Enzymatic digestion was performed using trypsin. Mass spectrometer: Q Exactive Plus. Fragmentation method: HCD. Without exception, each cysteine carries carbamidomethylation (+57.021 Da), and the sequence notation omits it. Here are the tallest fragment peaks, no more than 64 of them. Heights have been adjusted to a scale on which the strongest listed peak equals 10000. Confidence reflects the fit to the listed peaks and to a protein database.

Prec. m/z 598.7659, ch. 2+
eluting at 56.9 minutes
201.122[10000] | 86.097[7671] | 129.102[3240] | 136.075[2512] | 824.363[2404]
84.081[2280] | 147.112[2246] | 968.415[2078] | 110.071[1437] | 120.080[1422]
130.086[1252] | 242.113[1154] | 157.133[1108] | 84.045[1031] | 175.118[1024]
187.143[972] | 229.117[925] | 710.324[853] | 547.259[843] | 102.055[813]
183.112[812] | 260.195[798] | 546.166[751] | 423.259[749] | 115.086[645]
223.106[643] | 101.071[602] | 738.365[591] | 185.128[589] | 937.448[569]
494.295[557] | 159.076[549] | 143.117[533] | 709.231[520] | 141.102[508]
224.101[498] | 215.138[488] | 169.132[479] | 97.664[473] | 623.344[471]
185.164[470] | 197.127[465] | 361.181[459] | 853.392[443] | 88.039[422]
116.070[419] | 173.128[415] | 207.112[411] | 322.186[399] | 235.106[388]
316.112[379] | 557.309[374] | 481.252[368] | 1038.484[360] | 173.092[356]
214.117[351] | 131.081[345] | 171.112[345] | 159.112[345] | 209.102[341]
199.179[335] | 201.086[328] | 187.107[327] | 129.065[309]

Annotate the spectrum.
147.112: y1, 260.195: y2, 423.259: y3, 494.295: y4, 623.344: y5, 738.365: y6, 853.392: y7, 968.415: y8, 229.117: b2, 129.102: y1-18, 130.086: y1-17, 88.039: a1, 201.122: a2, 173.092: int EA-28, 201.086: int EA, 207.112: int AY-28, 235.106: int AY, 316.112: int N(+0.98)EA, 84.045: imm. E-18, 84.081: imm. K-17, 86.097: imm. L/I, 102.055: imm. E, 136.075: imm. Y

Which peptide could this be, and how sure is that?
{"DLDDN(+0.98)EAYLK": "90%"}